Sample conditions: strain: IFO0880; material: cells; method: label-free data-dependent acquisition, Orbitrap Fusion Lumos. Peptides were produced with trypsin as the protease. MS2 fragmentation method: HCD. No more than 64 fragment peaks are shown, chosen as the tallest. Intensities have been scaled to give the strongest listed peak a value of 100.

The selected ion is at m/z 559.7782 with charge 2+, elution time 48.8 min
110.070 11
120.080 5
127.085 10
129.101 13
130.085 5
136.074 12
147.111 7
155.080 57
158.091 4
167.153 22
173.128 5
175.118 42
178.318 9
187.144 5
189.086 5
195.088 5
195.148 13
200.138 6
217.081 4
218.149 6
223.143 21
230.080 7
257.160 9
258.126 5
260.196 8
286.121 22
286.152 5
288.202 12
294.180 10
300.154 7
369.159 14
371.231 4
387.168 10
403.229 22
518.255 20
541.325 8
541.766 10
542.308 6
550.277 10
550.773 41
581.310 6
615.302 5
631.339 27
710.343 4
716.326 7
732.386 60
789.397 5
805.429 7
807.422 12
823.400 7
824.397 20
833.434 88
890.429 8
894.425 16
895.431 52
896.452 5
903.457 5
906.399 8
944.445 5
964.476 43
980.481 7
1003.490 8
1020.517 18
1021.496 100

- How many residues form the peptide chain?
  The peptide is 10 residues long.

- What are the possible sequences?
  PGMTTLDIDR (high, 99%)

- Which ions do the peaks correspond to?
  a2 at 127.09, b2 at 155.08, y1-NH3 at 158.09, y1 at 175.12, a3 at 258.13, b3 at 286.12, b4-H2O at 369.16, b4 at 387.17, y3 at 403.23, y4 at 518.26, precursor-H2O 2+ at 550.77, y5 at 631.34, b7 at 716.33, y6 at 732.39, y7 at 833.43, y8 at 964.48, y9-H2O at 1003.49, y9 at 1021.50

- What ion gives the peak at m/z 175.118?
  m/z 175.118 corresponds to y1, i.e. the last residue (R), charge 1+.

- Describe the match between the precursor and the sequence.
  Using the theoretical m/z of 559.7792, one obtains an error of -1.7 ppm.